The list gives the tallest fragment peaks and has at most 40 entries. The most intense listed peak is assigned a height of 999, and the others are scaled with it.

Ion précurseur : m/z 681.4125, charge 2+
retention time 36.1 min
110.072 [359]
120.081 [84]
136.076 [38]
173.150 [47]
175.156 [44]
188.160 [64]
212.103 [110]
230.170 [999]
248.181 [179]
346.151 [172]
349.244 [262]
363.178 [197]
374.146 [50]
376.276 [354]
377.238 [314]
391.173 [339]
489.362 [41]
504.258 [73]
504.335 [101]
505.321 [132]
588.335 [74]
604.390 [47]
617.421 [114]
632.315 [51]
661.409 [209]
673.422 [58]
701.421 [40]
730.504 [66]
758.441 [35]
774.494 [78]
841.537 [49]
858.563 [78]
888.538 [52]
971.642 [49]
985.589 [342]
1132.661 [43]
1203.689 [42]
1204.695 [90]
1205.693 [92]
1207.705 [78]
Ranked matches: {"(+229.16)-FPNIGVEK(+229.16)": 0.99}
PTMs: a TMT 6/10/11-plex tag on the N-terminus and a TMT 6/10/11-plex tag on K8
Calculated mass: 1360.8120 Da
Error: -1.2 ppm
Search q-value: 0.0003
Protein match: Disintegrin and metalloproteinase domain-containing protein 10 (ADAM10, O14672)
Protein positions: 292-299
Taxon: Homo sapiens
Matched peaks:
110.072 [359] <n/a>
120.081 [84] <F immonium>
136.076 [38] <n/a>
173.150 [47] <n/a>
175.156 [44] <n/a>
188.160 [64] <n/a>
212.103 [110] <n/a>
230.170 [999] <whole tag>
248.181 [179] <n/a>
346.151 [172] <n/a>
349.244 [262] <a1>
363.178 [197] <n/a>
374.146 [50] <n/a>
376.276 [354] <y1>
377.238 [314] <b1>
391.173 [339] <n/a>
489.362 [41] <n/a>
504.258 [73] <n/a>
504.335 [101] <n/a>
505.321 [132] <y2>
588.335 [74] <b3>
604.390 [47] <y3>
617.421 [114] <n/a>
632.315 [51] <n/a>
661.409 [209] <y4>
673.422 [58] <a4>
701.421 [40] <b4>
730.504 [66] <n/a>
758.441 [35] <b5>
774.494 [78] <y5>
841.537 [49] <n/a>
858.563 [78] <n/a>
888.538 [52] <y6>
971.642 [49] <n/a>
985.589 [342] <y7>
1132.661 [43] <n/a>
1203.689 [42] <n/a>
1204.695 [90] <n/a>
1205.693 [92] <n/a>
1207.705 [78] <n/a>

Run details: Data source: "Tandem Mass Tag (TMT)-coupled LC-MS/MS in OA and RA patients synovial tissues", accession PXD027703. Derived from Homo sapiens. Protease used: trypsin. Peptides were fragmented with HCD and the spectra were recorded on Q Exactive.